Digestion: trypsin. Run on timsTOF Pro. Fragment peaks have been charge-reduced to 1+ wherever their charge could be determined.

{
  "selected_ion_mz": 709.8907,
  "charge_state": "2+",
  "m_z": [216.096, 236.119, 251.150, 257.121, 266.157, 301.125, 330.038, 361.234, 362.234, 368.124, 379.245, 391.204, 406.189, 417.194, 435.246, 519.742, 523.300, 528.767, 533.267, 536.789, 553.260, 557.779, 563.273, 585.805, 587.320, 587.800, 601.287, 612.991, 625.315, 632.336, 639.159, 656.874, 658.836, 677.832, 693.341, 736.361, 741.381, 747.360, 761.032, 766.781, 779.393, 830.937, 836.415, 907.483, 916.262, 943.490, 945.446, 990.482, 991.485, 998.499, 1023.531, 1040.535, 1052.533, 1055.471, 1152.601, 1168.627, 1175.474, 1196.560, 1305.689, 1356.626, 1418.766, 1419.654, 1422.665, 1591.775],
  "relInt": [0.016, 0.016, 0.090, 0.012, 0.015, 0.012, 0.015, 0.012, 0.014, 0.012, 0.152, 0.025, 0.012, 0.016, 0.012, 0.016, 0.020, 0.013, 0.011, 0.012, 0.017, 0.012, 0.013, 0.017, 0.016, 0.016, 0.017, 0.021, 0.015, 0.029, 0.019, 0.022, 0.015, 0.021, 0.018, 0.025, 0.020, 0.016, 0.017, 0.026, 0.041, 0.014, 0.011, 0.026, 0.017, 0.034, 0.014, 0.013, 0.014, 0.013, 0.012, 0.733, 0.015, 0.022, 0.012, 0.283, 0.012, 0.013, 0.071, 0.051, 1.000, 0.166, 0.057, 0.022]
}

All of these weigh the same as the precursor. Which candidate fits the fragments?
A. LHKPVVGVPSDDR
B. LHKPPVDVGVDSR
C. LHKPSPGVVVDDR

(B)
Matched b and y fragment ions: 6 for A, 9 for B and 6 for C.

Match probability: 99%
Fragment annotation:
b2: 251.15
b3-H2O: 361.23
b3: 379.25
b8-NH3^2+: 435.25
y5: 533.27
y6: 632.34
y7: 747.36
y9: 943.49
y10: 1040.54
y11: 1168.63
y12: 1305.69
precursor: 1418.77